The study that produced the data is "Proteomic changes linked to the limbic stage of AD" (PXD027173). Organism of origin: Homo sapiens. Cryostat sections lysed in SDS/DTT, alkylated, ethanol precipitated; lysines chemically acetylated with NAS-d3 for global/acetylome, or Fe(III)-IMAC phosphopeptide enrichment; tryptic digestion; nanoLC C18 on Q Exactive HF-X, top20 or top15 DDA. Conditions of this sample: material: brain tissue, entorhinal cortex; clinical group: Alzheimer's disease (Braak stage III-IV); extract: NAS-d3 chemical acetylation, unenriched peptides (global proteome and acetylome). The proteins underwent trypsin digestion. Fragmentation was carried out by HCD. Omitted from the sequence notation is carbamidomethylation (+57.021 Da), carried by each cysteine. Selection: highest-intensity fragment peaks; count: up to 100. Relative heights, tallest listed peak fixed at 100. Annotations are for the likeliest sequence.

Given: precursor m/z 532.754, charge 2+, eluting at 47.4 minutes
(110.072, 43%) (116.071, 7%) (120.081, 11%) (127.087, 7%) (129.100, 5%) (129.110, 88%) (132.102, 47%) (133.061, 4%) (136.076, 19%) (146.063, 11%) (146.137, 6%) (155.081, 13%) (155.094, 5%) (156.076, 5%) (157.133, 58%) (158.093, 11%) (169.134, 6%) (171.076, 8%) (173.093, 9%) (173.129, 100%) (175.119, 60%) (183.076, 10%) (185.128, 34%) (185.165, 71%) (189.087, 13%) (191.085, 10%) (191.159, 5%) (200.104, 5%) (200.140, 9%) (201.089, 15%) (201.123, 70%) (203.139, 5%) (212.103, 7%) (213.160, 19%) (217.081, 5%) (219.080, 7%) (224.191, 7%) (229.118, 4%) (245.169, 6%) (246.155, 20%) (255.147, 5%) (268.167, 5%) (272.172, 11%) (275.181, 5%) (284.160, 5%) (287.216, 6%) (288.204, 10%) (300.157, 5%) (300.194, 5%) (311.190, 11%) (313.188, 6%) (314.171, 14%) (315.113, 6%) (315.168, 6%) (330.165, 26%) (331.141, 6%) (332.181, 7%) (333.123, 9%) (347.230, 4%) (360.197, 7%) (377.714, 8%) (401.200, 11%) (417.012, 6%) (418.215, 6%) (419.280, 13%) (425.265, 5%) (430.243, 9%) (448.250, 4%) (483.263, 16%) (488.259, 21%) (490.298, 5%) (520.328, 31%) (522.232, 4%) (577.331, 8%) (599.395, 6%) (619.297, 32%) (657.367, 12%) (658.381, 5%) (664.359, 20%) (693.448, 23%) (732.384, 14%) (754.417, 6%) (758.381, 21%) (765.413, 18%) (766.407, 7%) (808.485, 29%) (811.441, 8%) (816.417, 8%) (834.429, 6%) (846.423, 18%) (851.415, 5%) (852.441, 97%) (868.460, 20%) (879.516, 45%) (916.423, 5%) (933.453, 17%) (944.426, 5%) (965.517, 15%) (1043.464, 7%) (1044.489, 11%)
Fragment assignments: y(1)-17 158.09, y(1) 175.12, a(2) 191.09, b(2) 219.08, y(2) 246.16, b(3)-18 315.11, b(3) 333.12, y(4) 488.26, y(5) 619.30, y(6) 732.38, y(7) 846.42, y(8)-17 916.42, y(8) 933.45
Best candidate: MSNLMNQAR (high, 90%)
Mods: none; Molecular formula: C41H73N15O14S2; Bonds covered: 7 of 8; Species: Homo sapiens; Measured neutral mass: 1063.493 Da; Cleavage: one end was not made by the enzyme; Order not shown by the fragments: N6-Q7